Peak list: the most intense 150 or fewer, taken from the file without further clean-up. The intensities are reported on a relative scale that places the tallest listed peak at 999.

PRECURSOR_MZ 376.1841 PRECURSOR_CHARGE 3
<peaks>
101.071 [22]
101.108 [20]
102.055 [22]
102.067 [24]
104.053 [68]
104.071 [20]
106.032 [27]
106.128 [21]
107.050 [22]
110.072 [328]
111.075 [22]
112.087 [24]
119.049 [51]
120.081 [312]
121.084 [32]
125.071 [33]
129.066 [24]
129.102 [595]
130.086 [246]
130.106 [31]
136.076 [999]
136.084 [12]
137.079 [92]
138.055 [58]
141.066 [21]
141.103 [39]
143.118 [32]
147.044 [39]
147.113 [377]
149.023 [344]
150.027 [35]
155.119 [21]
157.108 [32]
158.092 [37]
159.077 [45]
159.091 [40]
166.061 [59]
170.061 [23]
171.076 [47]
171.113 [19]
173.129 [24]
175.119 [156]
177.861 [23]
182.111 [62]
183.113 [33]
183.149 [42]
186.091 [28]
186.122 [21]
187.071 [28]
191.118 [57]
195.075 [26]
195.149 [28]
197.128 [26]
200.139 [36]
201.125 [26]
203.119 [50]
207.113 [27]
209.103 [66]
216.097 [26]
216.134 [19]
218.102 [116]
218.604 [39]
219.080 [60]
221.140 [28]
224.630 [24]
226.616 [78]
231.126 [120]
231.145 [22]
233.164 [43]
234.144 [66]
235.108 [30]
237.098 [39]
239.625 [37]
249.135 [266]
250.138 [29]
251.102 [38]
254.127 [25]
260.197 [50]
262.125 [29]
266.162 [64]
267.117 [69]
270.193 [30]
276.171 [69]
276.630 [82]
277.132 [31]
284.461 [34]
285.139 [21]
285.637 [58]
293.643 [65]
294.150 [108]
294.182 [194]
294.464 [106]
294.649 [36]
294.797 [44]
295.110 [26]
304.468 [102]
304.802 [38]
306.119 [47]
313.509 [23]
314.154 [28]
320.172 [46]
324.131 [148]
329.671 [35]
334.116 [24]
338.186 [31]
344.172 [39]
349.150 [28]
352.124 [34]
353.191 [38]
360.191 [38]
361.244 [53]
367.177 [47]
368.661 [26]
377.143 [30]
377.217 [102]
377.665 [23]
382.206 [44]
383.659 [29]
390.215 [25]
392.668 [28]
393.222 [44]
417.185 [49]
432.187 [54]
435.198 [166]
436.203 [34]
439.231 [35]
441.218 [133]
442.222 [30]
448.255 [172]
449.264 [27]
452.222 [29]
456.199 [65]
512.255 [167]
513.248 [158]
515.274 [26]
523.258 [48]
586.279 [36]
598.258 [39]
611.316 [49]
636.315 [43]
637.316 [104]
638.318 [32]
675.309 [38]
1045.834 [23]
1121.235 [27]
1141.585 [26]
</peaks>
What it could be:
* KHADYAM(+15.99)FK | 0.99
PTMs: oxidation on M7
Chemical formula: C51H75N13O14S
Mass error: +2.4 ppm
Intensity explained: 55%
Cleavages seen: 6 of 8
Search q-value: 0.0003
Protein's organism: Salmo salar
Fragment annotation:
ion	m/z
y1	147.113
y2	294.182
y3	441.218
y4	512.255
b2	266.162
b4	452.222
b4²⁺	226.616
b7²⁺	417.185
y1-H2O	129.102
y1-NH3	130.086
y2-H2O	276.171
y3-CH4SO	377.217
y4-CH4SO	448.255
y5-CH4SO	611.316
b2-NH3	249.135
b2-NH3²⁺	125.071
b3-NH3	320.172
b4-NH3	435.198
b4-NH3²⁺	218.102
b5-NH3	598.258
a1	101.108
internal AD-CO	159.077
internal AD	187.071
internal YA-CO	207.113
internal HA	209.103
internal AM(+15.99)	219.080
internal YA	235.108
internal M(+15.99)F-CO	267.117
internal M(+15.99)F	295.110
internal HAD	324.131
Imm-M	104.053
Imm-H	110.072
Imm-F	120.081
Imm-Y	136.076
Imm-H+i	111.075
Imm-F+i	121.084
y1-H2O+i	130.106
Imm-Y+i	137.079
b4-NH3²⁺+i	218.604
b2-NH3+i	250.138
b4-NH3+i	436.203
y3+i	442.222

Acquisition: The biological source of the sample is Salmo salar. Conditions of this sample: material: blood serum. Protein digestion was performed with trypsin. MS/MS on Q Exactive, fragmentation by HCD.